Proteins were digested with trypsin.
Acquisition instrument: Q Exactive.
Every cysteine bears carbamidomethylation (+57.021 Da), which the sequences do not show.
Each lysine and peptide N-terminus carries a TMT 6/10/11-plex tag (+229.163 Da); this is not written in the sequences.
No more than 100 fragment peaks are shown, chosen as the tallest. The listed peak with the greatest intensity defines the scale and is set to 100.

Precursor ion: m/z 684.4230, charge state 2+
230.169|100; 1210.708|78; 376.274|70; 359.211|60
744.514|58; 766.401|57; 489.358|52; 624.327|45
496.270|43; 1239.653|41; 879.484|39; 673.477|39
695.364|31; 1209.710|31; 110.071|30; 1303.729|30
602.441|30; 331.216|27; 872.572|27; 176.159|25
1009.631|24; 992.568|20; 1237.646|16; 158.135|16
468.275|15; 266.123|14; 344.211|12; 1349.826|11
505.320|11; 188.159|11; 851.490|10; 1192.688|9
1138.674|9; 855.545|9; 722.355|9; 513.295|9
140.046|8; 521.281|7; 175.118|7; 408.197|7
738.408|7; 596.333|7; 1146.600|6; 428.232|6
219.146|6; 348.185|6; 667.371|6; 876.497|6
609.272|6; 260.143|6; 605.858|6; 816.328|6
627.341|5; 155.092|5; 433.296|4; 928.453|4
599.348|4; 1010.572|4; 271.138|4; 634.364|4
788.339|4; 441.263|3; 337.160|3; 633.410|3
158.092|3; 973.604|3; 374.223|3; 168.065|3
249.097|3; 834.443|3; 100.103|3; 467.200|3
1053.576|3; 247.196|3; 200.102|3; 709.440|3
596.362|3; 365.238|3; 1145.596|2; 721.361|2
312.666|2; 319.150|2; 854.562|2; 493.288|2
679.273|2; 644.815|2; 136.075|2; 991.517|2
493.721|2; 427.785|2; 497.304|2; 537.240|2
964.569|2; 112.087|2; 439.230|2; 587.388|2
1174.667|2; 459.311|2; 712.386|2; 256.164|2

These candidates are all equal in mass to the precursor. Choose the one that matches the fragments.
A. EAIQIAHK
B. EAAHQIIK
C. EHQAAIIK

Which one? C, EHQAAIIK. b and y ions with a match: 5 for A, 9 for B and 16 for C.

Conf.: firm, 99%
Interpreted peaks: y1 = 376.274, y2 = 489.358, y3 = 602.441, y4 = 673.477, y5 = 744.514, y6 = 872.572, y7 = 1009.631, y7++ = 505.320, b1 = 359.211, b2 = 496.270, b3 = 624.327, b4 = 695.364, b4++ = 348.185, b5 = 766.401, b6 = 879.484, b7 = 992.568, y6-NH3 = 855.545, a1 = 331.216, a2 = 468.275, a3 = 596.333, a4 = 667.371, a5 = 738.408, a6 = 851.490, a7 = 964.569, internal QA = 200.102, internal AAI = 256.164, internal HQ = 266.123, internal QAA = 271.138, internal HQA = 337.160, internal HQAA = 408.197, imm(H) = 110.071, intact tag = 230.169